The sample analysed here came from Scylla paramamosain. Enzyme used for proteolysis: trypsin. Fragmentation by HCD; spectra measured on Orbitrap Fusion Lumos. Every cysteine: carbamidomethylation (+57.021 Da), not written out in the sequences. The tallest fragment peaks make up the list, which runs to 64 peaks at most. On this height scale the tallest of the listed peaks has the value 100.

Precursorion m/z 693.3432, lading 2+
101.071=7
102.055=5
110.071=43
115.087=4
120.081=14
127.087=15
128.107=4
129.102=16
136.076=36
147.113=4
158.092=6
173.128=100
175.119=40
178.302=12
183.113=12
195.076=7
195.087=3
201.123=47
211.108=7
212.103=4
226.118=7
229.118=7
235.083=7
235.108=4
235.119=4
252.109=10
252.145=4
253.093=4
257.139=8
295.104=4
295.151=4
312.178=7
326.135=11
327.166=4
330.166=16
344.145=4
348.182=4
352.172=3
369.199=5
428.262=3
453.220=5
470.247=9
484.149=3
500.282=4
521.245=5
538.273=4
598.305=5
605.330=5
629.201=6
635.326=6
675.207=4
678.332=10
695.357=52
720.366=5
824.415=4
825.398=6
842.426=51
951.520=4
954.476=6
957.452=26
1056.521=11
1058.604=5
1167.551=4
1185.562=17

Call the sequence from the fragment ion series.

The precursor, m/z 693.3432 with charge state 2+, has neutral mass 1384.672 Da.

y series | from C-terminus | start H2O + H+ (19.018):
y1 175.119: +156.101 = R
y2 312.178: +137.059 = H
y3 369.199: +57.021 = G
y4 470.247: +101.048 = T
y5 598.305: +128.058 = Q
y6 695.357: +97.052 = P
y7 842.426: +147.069 = F
y8 957.452: +115.026 = D
y9 1056.521: +99.069 = V
y10 1185.562: +129.041 = E
MH+ exceeds the last y ion by 200.12, corresponding to possibly L/I + S, or T + V (order not shown)

b ladder, read from the N-terminal end, beginning with a proton (1.007):
b2 201.123: +200.116 = possibly L/I + S, or T + V (order not shown)
b3 330.166: +129.043 = E

So far the sequence reads {200.116}EVDFPQTGHR, with masses in place of the unread parts.

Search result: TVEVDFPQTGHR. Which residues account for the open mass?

200.116 = TV (calculated 200.116)
Whole peptide: calculated 1384.674 Da, measured 1384.672.

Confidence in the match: almost certain
Fragment ions:
* 101.07 = immonium Q
* 102.06 = immonium E
* 110.07 = immonium H
* 120.08 = immonium F
* 158.09 = y1-NH3
* 173.13 = a2
* 175.12 = y1
* 183.11 = b2-H2O
* 195.09 = internal GH
* 201.12 = b2
* 211.11 = internal VE-H2O
* 226.12 = internal PQ
* 229.12 = internal VE
* 295.15 = y2-NH3
* 312.18 = y2
* 326.14 = internal EVD-H2O
* 327.17 = internal PQT
* 330.17 = b3
* 344.15 = internal EVD
* 348.18 = y6++
* 352.17 = y3-NH3
* 369.20 = y3
* 453.22 = y4-NH3
* 470.25 = y4
* 521.25 = internal PQTGH
* 598.31 = y5
* 678.33 = y6-NH3
* 695.36 = y6
* 824.42 = y7-H2O
* 825.40 = y7-NH3
* 842.43 = y7
* 957.45 = y8
* 1056.52 = y9
* 1167.55 = y10-H2O
* 1185.56 = y10